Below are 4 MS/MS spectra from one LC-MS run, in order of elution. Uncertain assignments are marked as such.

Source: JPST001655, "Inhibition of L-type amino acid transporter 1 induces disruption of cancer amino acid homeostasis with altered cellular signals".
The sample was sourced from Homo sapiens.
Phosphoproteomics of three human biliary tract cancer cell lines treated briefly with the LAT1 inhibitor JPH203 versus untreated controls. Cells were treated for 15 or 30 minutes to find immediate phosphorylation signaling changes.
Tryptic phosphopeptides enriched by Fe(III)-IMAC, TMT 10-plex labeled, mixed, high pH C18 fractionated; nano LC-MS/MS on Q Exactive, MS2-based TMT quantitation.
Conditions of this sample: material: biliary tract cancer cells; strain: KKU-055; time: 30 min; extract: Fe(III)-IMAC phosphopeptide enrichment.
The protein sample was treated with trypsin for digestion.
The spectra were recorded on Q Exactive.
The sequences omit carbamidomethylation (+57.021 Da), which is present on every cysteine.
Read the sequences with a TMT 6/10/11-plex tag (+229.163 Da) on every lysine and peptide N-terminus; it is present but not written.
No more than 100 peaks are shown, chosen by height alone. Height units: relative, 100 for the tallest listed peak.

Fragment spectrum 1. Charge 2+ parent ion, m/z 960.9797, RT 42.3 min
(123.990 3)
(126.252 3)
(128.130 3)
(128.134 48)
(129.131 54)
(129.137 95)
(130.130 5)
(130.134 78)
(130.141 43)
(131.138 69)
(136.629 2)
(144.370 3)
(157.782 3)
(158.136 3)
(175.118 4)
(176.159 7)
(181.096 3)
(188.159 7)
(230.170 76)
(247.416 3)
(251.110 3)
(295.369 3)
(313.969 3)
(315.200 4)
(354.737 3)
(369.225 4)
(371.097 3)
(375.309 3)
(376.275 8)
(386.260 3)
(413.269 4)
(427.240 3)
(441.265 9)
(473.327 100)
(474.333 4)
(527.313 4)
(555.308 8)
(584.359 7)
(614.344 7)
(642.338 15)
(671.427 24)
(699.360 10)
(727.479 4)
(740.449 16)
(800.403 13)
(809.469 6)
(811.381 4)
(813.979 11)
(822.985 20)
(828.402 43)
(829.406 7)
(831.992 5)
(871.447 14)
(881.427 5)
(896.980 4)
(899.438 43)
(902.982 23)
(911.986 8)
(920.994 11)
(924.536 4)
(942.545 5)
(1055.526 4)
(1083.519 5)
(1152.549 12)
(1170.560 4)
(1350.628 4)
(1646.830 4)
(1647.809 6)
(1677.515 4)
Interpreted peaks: 128.130 (tag reporter); 128.134 (tag reporter); 129.131 (tag reporter); 129.137 (tag reporter); 130.130 (tag reporter); 130.134 (tag reporter); 130.141 (tag reporter); 131.138 (tag reporter); 230.170 (tag ion); 376.275 (y(1)); 413.269 (a(2)); 441.265 (b(2)); 473.327 (y(2)); 474.333 (y(2) 13C); 527.313 (a(3)); 555.308 (b(3)); 614.344 (a(4)); 642.338 (b(4)); 671.427 (y(4)); 699.360 (b(5)); 740.449 (y(5)-H3PO4); 800.403 (a(6)); 811.381 (b(6)-NH3); 828.402 (b(6)); 829.406 (b(6) 13C); 871.447 (a(7)); 881.427 (b(7)-H2O); 899.438 (b(7)); 911.986 (precursor-H3PO4^2); 924.536 (y(7)-H3PO4); 1055.526 (a(9)); 1083.519 (b(9)); 1152.549 (b(10)-H3PO4)
Call: PNNSGEAPSS[Phospho]PTPK
Confidence: 85%
Alternatives: PNNSGEAPSSPT[Phospho]PK (prob. 15%)
The doubt is over which residue is modified.

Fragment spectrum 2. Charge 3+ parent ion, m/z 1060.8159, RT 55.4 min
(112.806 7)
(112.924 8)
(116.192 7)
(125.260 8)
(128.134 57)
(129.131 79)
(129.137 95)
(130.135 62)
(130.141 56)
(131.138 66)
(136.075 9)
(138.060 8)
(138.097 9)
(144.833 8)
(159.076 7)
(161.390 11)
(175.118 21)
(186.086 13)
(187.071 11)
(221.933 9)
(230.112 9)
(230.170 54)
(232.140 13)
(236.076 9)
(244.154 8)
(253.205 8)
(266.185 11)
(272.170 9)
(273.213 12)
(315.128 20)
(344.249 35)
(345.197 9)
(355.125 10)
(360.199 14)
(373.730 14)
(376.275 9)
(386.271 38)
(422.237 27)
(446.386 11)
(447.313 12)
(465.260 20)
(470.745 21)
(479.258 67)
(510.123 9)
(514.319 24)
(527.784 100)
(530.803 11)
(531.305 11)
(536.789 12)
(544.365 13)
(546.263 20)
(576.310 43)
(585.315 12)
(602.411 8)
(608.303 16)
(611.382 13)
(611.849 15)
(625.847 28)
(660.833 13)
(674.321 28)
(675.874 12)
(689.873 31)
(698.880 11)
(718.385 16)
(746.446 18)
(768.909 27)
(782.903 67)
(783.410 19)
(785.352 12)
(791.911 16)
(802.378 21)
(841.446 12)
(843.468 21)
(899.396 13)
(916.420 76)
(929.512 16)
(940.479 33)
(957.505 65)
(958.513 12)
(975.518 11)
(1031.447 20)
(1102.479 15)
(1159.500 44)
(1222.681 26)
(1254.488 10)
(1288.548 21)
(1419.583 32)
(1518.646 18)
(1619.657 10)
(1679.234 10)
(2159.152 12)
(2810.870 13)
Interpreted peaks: 128.134 (tag reporter); 129.131 (tag reporter); 129.137 (tag reporter); 130.135 (tag reporter); 130.141 (tag reporter); 131.138 (tag reporter); 136.075 (imm(Y)); 159.076 (internal-GE-CO); 175.118 (y(1)); 186.086 (internal-QG); 187.071 (internal-GE); 230.170 (tag ion); 232.140 (y(2)); 315.128 (internal-QGE); 360.199 (y(3)); 386.271 (b(1)); 422.237 (b(5)-H3PO4^2); 479.258 (b(6)-H3PO4^2); 527.784 (b(7)-H3PO4^2); 546.263 (y(5)); 576.310 (b(8)-H3PO4^2); 608.303 (internal-PPVQGE); 611.382 (b(3)); 625.847 (b(9)-H3PO4^2); 674.321 (y(7)); 689.873 (b(10)-H3PO4^2); 718.385 (b(11)-H3PO4^2); 782.903 (b(12)-H3PO4^2); 783.410 (b(12)-H3PO4^2 13C); 785.352 (y(8)-NH3); 802.378 (y(8)); 843.468 (b(5)-H3PO4); 899.396 (y(9)-NH3); 916.420 (y(9)); 957.505 (b(6)-H3PO4); 958.513 (b(6)-H3PO4 13C); 1031.447 (y(10)); 1102.479 (y(11)); 1159.500 (y(12)); 1288.548 (y(13)); 1419.583 (y(14)); 1518.646 (y(15))
Call: RPQYS[Phospho]NPPVQGEVMEGADNQGAGEQGR
Confidence: 99%

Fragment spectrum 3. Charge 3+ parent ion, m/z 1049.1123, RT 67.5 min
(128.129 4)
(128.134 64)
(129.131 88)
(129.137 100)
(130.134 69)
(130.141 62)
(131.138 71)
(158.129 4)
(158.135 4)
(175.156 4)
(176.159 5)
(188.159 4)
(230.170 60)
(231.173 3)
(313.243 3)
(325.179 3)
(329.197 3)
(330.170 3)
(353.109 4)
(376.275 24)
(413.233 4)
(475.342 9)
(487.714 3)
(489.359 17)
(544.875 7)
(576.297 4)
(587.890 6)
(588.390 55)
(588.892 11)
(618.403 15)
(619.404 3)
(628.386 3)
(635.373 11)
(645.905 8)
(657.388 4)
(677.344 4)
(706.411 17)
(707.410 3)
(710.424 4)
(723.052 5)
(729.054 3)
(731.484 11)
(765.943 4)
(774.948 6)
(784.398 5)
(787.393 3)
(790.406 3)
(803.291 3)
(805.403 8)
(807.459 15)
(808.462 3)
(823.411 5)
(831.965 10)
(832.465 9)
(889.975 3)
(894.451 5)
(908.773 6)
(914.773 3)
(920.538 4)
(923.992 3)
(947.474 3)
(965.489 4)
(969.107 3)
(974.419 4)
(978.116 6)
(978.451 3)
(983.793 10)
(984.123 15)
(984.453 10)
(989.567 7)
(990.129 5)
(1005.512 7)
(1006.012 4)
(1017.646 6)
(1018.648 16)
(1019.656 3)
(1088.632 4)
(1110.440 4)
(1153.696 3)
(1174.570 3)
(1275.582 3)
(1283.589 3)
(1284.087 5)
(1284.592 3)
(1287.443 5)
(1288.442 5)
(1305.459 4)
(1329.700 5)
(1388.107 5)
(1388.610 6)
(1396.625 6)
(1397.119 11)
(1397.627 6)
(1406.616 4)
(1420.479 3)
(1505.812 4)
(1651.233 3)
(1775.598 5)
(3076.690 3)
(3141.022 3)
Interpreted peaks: 128.129 (tag reporter); 128.134 (tag reporter); 129.131 (tag reporter); 129.137 (tag reporter); 130.134 (tag reporter); 130.141 (tag reporter); 131.138 (tag reporter); 230.170 (tag ion); 231.173 (tag ion 13C); 413.233 (b(3)-H2O); 475.342 (y(2)); 576.297 (b(4)-H2O); 635.373 (y(3)); 677.344 (b(5)-H2O); 706.411 (y(4)); 707.410 (y(4) 13C); 805.403 (b(6)-H2O); 807.459 (y(5)); 808.462 (y(5) 13C); 823.411 (b(6)); 894.451 (b(7)); 920.538 (y(6)); 947.474 (b(8)-H2O); 965.489 (b(8)); 989.567 (y(7)-H3PO4); 1088.632 (y(8)-H3PO4)
Call: GGSYTQAAS[Phospho]SDSAQGS[Phospho]DVS[Phospho]LTACKV
Confidence: 25%
Alternatives: GGSYTQAAS[Phospho]SDS[Phospho]AQGSDVS[Phospho]LTACKV (prob. 25%); GGSYTQAASS[Phospho]DSAQGS[Phospho]DVS[Phospho]LTACKV (prob. 20%); GGSYTQAASS[Phospho]DS[Phospho]AQGSDVS[Phospho]LTACKV (prob. 15%)
The doubt is over which residue is modified.

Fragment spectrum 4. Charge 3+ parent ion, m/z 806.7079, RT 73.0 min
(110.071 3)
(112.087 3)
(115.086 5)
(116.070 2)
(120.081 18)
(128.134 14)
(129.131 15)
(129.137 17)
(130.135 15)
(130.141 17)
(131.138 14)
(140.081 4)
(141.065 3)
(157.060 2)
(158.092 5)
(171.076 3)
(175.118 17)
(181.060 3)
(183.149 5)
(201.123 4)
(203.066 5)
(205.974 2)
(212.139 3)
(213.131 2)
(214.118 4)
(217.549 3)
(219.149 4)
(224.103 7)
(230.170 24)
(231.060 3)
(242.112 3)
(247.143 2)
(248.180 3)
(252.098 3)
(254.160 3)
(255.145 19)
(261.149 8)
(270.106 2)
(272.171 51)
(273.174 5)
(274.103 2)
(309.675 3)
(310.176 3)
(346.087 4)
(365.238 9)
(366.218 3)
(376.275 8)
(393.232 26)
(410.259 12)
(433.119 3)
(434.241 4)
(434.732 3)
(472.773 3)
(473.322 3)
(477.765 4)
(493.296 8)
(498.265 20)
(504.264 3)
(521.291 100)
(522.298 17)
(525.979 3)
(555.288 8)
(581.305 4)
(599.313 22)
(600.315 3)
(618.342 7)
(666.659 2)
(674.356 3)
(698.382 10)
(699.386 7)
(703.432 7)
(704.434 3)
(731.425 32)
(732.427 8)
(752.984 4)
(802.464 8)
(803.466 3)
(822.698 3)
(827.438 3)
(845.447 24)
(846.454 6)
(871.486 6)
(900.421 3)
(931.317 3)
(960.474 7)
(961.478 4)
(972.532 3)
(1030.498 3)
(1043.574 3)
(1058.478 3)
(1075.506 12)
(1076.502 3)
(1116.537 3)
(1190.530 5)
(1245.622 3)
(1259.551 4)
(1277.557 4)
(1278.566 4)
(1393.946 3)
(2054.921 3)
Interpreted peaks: 112.087 (imm(R-NH3)); 120.081 (imm(F)); 128.134 (tag reporter); 129.131 (tag reporter); 129.137 (tag reporter); 130.135 (tag reporter); 130.141 (tag reporter); 131.138 (tag reporter); 158.092 (y(1)-NH3); 175.118 (y(1)); 201.123 (internal-VT); 203.066 (internal-SD); 219.149 (internal-FV-CO); 230.170 (tag ion); 231.060 (internal-DN[Deamidated]); 247.143 (internal-FV); 254.160 (y(2)-H2O); 255.145 (y(2)-NH3); 272.171 (y(2)); 273.174 (y(2) 13C); 274.103 (internal-ASD); 346.087 (internal-DN[Deamidated]D); 365.238 (a(1)); 393.232 (b(1)); 433.119 (internal-SDN[Deamidated]D); 493.296 (a(2)); 498.265 (y(4)); 504.264 (b(2)-NH3); 521.291 (b(2)); 522.298 (b(2) 13C); 581.305 (y(5)-H2O); 599.313 (y(5)); 600.315 (y(5) 13C); 618.342 (b(3)); 698.382 (y(6)); 699.386 (y(6) 13C); 703.432 (a(4)); 704.434 (a(4) 13C); 731.425 (b(4)); 732.427 (b(4) 13C); 802.464 (b(5)); 803.466 (b(5) 13C); 827.438 (y(7)-H2O); 845.447 (y(7)); 846.454 (y(7) 13C); 871.486 (b(6)-H3PO4); 900.421 (y(17)-H3PO4^2); 960.474 (y(8)); 961.478 (y(8) 13C); 972.532 (b(7)-H3PO4); 1043.574 (b(8)-H3PO4); 1058.478 (y(9)-NH3); 1075.506 (y(9)); 1076.502 (y(9) 13C); 1190.530 (y(10)); 1245.622 (b(10)-H3PO4); 1259.551 (y(11)-H2O); 1277.557 (y(11)); 1278.566 (y(11) 13C)
Call: YQPLAS[Phospho]TASDN[Deamidated]DFVTPEPR
Confidence: 90%